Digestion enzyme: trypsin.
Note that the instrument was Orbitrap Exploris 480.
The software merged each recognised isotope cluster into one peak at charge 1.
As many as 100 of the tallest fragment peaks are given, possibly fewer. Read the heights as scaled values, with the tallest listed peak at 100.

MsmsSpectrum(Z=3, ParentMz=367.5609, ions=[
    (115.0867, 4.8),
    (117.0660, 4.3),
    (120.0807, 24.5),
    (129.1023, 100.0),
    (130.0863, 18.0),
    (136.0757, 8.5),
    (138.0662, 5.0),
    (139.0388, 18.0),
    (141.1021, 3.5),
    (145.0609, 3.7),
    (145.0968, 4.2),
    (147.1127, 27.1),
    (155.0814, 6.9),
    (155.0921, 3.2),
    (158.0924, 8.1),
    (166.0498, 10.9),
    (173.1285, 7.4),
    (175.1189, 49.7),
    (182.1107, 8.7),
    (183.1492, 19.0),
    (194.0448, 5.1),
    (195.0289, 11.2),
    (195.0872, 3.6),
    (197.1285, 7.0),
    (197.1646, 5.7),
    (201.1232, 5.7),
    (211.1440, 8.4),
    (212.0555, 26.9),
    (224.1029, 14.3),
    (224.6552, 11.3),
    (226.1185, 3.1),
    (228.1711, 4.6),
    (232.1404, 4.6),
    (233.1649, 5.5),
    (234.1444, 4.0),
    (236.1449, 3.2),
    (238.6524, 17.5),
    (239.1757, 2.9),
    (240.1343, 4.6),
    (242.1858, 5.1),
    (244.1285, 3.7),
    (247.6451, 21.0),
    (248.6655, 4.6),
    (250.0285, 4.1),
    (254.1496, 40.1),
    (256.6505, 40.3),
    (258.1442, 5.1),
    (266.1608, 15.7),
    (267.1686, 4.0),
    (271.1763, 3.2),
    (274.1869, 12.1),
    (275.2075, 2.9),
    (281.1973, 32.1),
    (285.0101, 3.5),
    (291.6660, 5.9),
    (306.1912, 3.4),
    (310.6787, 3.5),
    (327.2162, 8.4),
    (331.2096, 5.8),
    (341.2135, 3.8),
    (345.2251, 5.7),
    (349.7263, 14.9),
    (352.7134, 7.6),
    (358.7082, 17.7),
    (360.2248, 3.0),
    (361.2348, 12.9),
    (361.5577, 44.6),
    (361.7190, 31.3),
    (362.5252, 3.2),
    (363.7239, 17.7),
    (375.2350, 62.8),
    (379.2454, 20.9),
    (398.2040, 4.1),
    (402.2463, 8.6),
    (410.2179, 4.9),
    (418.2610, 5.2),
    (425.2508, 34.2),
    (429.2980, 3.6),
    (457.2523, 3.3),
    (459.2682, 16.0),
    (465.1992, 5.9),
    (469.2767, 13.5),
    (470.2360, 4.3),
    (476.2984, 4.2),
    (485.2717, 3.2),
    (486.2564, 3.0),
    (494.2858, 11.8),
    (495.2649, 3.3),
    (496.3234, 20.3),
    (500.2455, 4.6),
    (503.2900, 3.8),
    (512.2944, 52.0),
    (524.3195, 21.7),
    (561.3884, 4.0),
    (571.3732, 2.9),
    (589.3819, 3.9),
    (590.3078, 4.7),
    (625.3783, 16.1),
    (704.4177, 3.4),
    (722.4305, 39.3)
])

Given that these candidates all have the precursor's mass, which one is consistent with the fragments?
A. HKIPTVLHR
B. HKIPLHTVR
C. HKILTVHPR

Best fit: B
The b and y ions that match come to 9 for A, 15 for B and 6 for C.

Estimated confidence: 99%
Annotated peaks:
ion	m/z
y3	375.24
y4	512.29
y1	175.12
parent-18^3	361.56
y4^2	256.65
y6	722.43
y6^2	361.72
y4-18^2	247.65
b3	379.25
internal IP-28	183.15
b6^2	363.72
b4^2	238.65
y5	625.38
b4-17	459.27
b2	266.16
b3-18	361.23
y2	274.19
y4-18	494.29
internal IP	211.14
y1-17	158.09
y6-18^2	352.71
internal TV-28	173.13
internal TV	201.12
y7^2	418.26
internal KI	242.19
b4	476.30
a5	561.39
b5	589.38
y6-18	704.42
y4-17	495.26
b5-18	571.37